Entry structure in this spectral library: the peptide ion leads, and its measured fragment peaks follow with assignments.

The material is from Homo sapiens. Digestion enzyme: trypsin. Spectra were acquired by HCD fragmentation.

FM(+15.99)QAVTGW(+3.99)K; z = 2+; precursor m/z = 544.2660
120.081 100 imm. F
127.087 21
129.102 22 y1-H2O
130.086 9 y1-NH3
136.076 9
146.060 11
147.113 22 y1
155.081 14
174.055 14
175.118 8
199.180 36
203.118 19
214.086 99
227.175 30
231.113 20 b2-CH4SO
276.101 6 int(M(+15.99)Q)
295.111 28 b2
320.161 8 y2-NH3
337.188 7 y2
349.152 6 int(TGW(+3.99))
359.172 7 b3-CH4SO
394.209 16 y3
423.168 8 b3
453.214 7
470.247 17
494.206 9 b4
495.258 40 y4
512.264 15 prec-CH4SO++
585.274 19
594.326 23 y5
665.360 30 y6
748.337 48
775.407 11 y7-H2O
776.395 36 y7-NH3
780.466 9
793.420 39 y7
837.488 9
861.420 33
934.545 41
940.462 10 y8
Certainty: 0.90

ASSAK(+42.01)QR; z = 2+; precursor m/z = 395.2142
83.060 15
84.081 14
88.493 8
113.071 31
126.091 19 imm. K(ac)-NH3
129.103 18
130.086 20
131.081 53 a2
147.113 82
158.869 9
159.076 38 b2
175.119 30 y1
221.129 50
228.098 10 b3-H2O
228.161 69
228.193 28
237.142 10
248.161 14
249.123 9
280.912 34
294.183 19
298.921 57
300.919 17
303.176 38 y2
307.175 12 y5-H2O++
383.219 8
387.190 11
473.284 52 y3
544.318 56 y4
631.350 100 y5
718.385 23 y6
719.376 11
728.367 9
Certainty: 0.90

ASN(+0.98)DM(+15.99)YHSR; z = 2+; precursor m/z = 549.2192
131.082 65 a2
136.076 18 imm. Y
141.066 16 b2-H2O
159.077 49 b2
175.119 31 y1
201.087 19
203.067 14 int(SN(+0.98))
228.173 54
235.109 13
250.119 53
256.093 17 b3-H2O
262.152 88 y2
272.123 26
278.114 37
318.094 24 int(SN(+0.98)D)
323.159 18 y5-CH4SO++
349.151 29
355.159 18 y5++
380.674 31 y6-CH4SO++
389.132 20 b4
399.210 100 y3
412.674 27 y6++
429.177 12
438.187 25 y7-CH4SO++
470.185 32 y7++
472.699 24
481.704 53 y8-CH4SO++
504.696 25 y8-H2O++
508.216 23
513.702 53 y8++
517.219 37 prec-CH4SO++
562.274 89 y4
645.312 52 y5-CH4SO
709.304 27 y5
760.339 45 y6-CH4SO
824.338 31 y6
875.364 61 y7-CH4SO
939.362 32 y7
940.381 13
962.395 19 y8-CH4SO
Certainty: 0.99

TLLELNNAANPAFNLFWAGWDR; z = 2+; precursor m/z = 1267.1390
175.119 10 y1
187.144 8 a2
204.086 14
215.139 15 b2
228.173 26
243.135 9 int(LE)
251.103 4
290.147 5 y2
300.130 4 int(NNA)
328.223 8 b3
356.218 6 int(LLE)
366.140 7
439.255 4 b4-H2O
457.269 10 b4
533.247 19 y4
542.254 4
604.283 20 y5
776.412 8
781.407 5 b7-NH3
790.363 23 y6
852.448 7 b8-NH3
869.473 7 b8
937.433 17 y7
991.519 4
1050.514 9 y8
1164.563 17 y9
1311.631 16 y10
1382.652 7 y11
1462.707 5
1479.717 100 y12
1576.746 5 y13-NH3
1593.760 40 y13
1664.795 36 y14
1666.851 5
1735.824 18 y15
1736.802 9
1849.882 15 y16
1963.908 18 y17
2076.981 6 y18
2078.011 4
Certainty: 0.99